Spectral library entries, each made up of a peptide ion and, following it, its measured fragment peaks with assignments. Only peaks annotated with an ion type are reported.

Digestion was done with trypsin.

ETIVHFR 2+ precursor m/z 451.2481
```text
120.081  127 (imm(F))
157.108  49 (y1-H2O+)
158.091  95 (y1-NH3+)
175.119  715 (y1+)
185.165  279 (IV-CO internal)
187.144  209 (TI-CO internal)
197.128  44 (TI-H2O internal)
203.103  186 (a2+)
213.087  342 (b2-H2O+)
213.160  71 (IV internal)
215.139  81 (TI internal)
231.097  185 (b2+)
237.135  232 (VH internal)
257.140  45 (HF-CO internal)
279.660  200 (y4++)
285.135  123 (HF internal)
305.162  74 (y2-NH3+)
322.187  509 (y2+)
326.171  101 (b3-H2O+)
336.204  53 (y5++)
350.219  87 (IVH internal)
384.204  60 (VHF internal)
442.219  138 (y3-NH3+)
459.246  999 (y3+)
541.289  69 (y4-NH3+)
558.315  931 (y4+)
671.400  361 (y5+)
772.446  57 (y6+)
```
Chance of being right: 99%

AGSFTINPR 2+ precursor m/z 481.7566
```text
120.081  679 (imm(F))
129.066  170 (b2+)
158.092  55 (y1-NH3+)
175.119  282 (y1+)
198.088  116 (b3-H2O+)
216.098  160 (b3+)
255.145  228 (y2-NH3+)
272.172  288 (y2+)
365.206  62 (y6-H2O++)
369.187  116 (y3-NH3+)
386.215  350 (y3+)
408.722  149 (y7-H2O++)
499.299  507 (y4+)
600.347  999 (y5+)
747.413  284 (y6+)
834.446  112 (y7+)
891.473  98 (y8+)
```
Chance of being right: 99%

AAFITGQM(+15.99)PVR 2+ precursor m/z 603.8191
```text
120.081  999 (imm(F))
143.081  80 (b2+)
158.092  44 (y1-NH3+)
175.119  265 (y1+)
290.150  267 (b3+)
371.240  68 (y3+)
518.277  40 (y4+)
639.357  270 (y6-CH4SO+)
703.353  115 (y6+)
740.405  486 (y7-CH4SO+)
772.396  170 (b8-CH4SO+)
804.401  278 (y7+)
853.484  153 (y8-CH4SO+)
917.481  68 (y8+)
1000.552  70 (y9-CH4SO+)
```
Chance of being right: 99%

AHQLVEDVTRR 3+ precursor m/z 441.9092
```text
158.093  59 (y1-NH3+)
173.128  43 (VT-CO internal)
175.119  696 (y1+)
181.108  476 (a2+)
185.165  113 (LV-CO internal)
201.124  49 (VT internal)
209.103  999 (b2+)
213.160  53 (LV internal)
214.155  226 (QL-CO internal)
242.149  97 (QL internal)
266.171  654 (y4++)
323.685  148 (y5++)
337.162  169 (b3+)
341.218  41 (QLV internal)
388.206  79 (y6++)
415.243  143 (y3-NH3+)
418.230  326 (y10+++)
432.266  44 (y3+)
437.740  163 (y7++)
450.246  54 (b4+)
494.283  460 (y8++)
514.312  83 (y4-NH3+)
549.309  247 (b5+)
549.801  560 (y9-NH3++)
558.311  570 (y9++)
629.334  91 (y5-NH3+)
646.360  43 (y5+)
758.378  147 (y6-NH3+)
775.407  44 (y6+)
857.449  77 (y7-NH3+)
```
Chance of being right: 99%

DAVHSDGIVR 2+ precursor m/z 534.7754
```text
158.092  105 (y1-NH3+)
159.076  244 (a2+)
175.119  536 (y1+)
187.071  355 (b2+)
209.139  47 (VH-CO internal)
225.098  119 (HS internal)
237.135  124 (VH internal)
257.160  104 (y2-NH3+)
340.124  36 (HSD internal)
383.203  351 (y7-H2O++)
392.208  818 (y7++)
395.203  69 (a4+)
423.197  85 (b4+)
441.744  74 (y8++)
444.293  553 (y4+)
477.257  37 (y9++)
482.237  52 (a5+)
510.230  91 (b5+)
526.267  39 (precursor-NH3++)
559.318  213 (y5+)
628.341  38 (y6-H2O+)
646.351  999 (y6+)
682.279  36 (b7+)
765.398  41 (y7-H2O+)
766.388  50 (y7-NH3+)
783.409  574 (y7+)
882.480  72 (y8+)
```
Chance of being right: 99%

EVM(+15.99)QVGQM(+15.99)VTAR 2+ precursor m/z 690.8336
```text
175.119  221 (y1+)
201.124  190 (a2+)
229.122  79 (b2+)
246.156  164 (y2+)
276.101  335 (M(+15.99)Q internal)
347.206  193 (y3+)
358.142  659 (b3-H2O+)
375.170  299 (VM(+15.99)Q internal)
376.152  78 (b3+)
486.198  197 (b4-H2O+)
503.252  97 (y9++)
714.390  999 (y7-CH4SO+)
778.390  671 (y7+)
813.457  349 (y8-CH4SO+)
877.455  210 (y8+)
1005.520  120 (y9+)
```
Chance of being right: 99%